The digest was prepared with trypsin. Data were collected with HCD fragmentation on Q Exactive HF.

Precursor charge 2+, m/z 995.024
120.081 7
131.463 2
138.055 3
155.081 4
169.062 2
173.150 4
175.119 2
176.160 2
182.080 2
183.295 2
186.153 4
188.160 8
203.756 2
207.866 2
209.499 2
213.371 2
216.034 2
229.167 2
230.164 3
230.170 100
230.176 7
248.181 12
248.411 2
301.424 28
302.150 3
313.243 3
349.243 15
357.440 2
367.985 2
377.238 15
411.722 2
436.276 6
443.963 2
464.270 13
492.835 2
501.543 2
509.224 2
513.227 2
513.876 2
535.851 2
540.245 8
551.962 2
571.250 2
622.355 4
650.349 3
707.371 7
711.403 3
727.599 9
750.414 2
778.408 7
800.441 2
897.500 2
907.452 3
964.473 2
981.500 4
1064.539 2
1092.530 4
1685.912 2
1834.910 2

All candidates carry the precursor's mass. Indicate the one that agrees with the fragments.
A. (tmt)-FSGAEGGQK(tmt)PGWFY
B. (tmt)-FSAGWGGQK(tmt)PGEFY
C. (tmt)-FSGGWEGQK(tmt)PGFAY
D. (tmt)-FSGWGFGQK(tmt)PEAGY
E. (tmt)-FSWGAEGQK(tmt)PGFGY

Candidate E, (tmt)-FSWGAEGQK(tmt)PGFGY. Count of matched b and y ions: 4 for A, 4 for B, 3 for C, 4 for D and 11 for E.

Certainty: 0.99
Fragment annotation:
  120.081 immonium F
  182.080 y1
  230.170 cleaved tag
  302.150 int PGF
  349.243 a1
  377.238 b1
  436.276 a2
  464.270 b2
  540.245 y5
  622.355 a3
  650.349 b3
  707.371 b4
  750.414 a5
  778.408 b5
  897.500 y6
  907.452 b6
  964.473 b7
  1064.539 a8
  1092.530 b8